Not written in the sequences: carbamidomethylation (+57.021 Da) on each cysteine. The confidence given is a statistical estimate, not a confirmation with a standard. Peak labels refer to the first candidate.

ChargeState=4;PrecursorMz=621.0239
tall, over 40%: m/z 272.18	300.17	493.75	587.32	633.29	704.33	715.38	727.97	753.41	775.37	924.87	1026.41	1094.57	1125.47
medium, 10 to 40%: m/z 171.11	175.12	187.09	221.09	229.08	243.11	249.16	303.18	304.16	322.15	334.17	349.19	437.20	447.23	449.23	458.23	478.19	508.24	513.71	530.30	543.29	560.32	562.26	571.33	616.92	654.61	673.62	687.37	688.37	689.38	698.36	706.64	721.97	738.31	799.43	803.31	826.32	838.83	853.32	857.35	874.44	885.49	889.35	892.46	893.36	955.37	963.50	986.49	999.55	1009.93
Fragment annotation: 175.12 y1, 304.16 y2, 738.31 y6, 803.31 y13 2+, 838.83 y14 2+, 889.35 y15 2+, 924.87 y16 2+, 616.92 y16 3+, 654.61 y17 3+, 1009.93 y18 2+, 673.62 y18 3+, 727.97 y19 3+, 300.17 b2, 272.18 a2, 334.17 int YGI
Best match: IWYGIATAHDFESHDGM[Oxidation]TEER
How sure: high, 99%
Mass error: -1.5 ppm
Share of listed intensity explained: 25%
Backbone bonds with an ion: 10 of 20
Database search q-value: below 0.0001
Measured neutral mass: 2480.066 Da
Stretches of unproven order: I1-W2, H9-D15, G16-E19

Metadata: Sample details: organism: Synechococcus; treatment: cyanophage infection. Proteolysis: trypsin. Which instrument and fragmentation? Q Exactive and HCD.